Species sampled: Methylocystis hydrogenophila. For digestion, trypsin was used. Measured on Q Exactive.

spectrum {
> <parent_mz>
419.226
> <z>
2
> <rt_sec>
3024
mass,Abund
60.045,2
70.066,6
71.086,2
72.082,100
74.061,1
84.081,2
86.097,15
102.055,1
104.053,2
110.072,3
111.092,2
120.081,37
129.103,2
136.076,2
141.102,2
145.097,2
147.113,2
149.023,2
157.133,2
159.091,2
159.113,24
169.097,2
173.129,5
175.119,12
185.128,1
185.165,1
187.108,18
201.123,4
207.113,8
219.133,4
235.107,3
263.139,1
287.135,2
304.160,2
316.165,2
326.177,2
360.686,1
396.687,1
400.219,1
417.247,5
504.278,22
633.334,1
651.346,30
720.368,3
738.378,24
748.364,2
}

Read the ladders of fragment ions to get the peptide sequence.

A precursor at m/z 419.226 with charge 2+ means a neutral mass of 836.437 Da.

Starting from water plus a proton (19.018), the y series reads from the C-terminus:
y1 175.119: +156.101 = R
y2 304.160: +129.041 = E
y3 417.247: +113.087 = L/I
y4 504.278: +87.031 = S
y5 651.346: +147.068 = F
y6 738.378: +87.032 = S
How far from the last y ion to MH+? 99.07 = V

The peptide assignment is VSFSLER, for which the calculated mass is 836.439 Da. Telling L from I takes more than these masses.

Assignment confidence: secure, 99%
Ion assignments:
y1 175.12
y2 304.16
y3 417.25
y4 504.28
y5 651.35
y5++ 326.18
y6 738.38
b2 187.11
y2-NH3 287.14
y3-NH3 400.22
y5-H2O 633.33
y6-H2O 720.37
y6-H2O++ 360.69
b2-H2O 169.10
b3-H2O 316.17
a2 159.11
int(SL-CO) 173.13
int(SL) 201.12
int(SF-CO) 207.11
int(SF) 235.11
immonium S 60.05
immonium V 72.08
immonium L/I 86.10
immonium E 102.06
immonium F 120.08